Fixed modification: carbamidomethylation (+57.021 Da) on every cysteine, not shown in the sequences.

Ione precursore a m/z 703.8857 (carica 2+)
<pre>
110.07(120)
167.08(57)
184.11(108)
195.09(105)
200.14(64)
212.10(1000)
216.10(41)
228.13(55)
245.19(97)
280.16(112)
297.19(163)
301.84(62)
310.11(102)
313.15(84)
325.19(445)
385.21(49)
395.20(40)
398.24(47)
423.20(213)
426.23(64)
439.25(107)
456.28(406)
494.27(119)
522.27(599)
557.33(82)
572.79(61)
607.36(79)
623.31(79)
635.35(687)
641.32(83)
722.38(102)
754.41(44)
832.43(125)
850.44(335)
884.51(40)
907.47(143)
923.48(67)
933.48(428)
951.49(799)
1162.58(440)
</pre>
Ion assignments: 245.19 -> y2; 456.28 -> y4; 557.33 -> y5; 195.09 -> b2; 310.11 -> b3; 423.20 -> b4; 522.27 -> b5; 635.35 -> b6; 722.38 -> b7; 850.44 -> b8; 951.49 -> b9; 1162.58 -> b11; 439.25 -> y4-NH3; 754.41 -> y7-H2O; 832.43 -> b8-H2O; 933.48 -> b9-H2O; 572.79 -> b11-H2O^2; 395.20 -> a4; 494.27 -> a5; 607.36 -> a6; 184.11 -> int PN-CO; 200.14 -> int NI-CO; 212.10 -> int PN; 216.10 -> int SQ; 228.13 -> int NI; 313.15 -> int TPN; 325.19 -> int PNI; 385.21 -> int GDLV; 426.23 -> int TPNI; 110.07 -> imm(H)
Proposed sequence: HGDLVISQTPNIL
Est. probability: 99%
Alternatives: nothing close
Modified residues: none | Chemical formula: C62H103N17O20 | Precursor error: +0.2 ppm | Matched intensity: 89% | Bond coverage: 9 of 12 | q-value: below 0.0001 | Precursor neutral mass: 1405.757 Da | Specificity: one end was not made by the enzyme

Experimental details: The sample comes from Sordaria macrospora. Sample conditions: strain: R19027 (wild type); genotype: wild type; genome: PRJNA391581; material: mycelium; time: 7 days; medium: BMM liquid medium; method: trypsin digestion, pH 8. The peptides come from proteins digested with trypsin.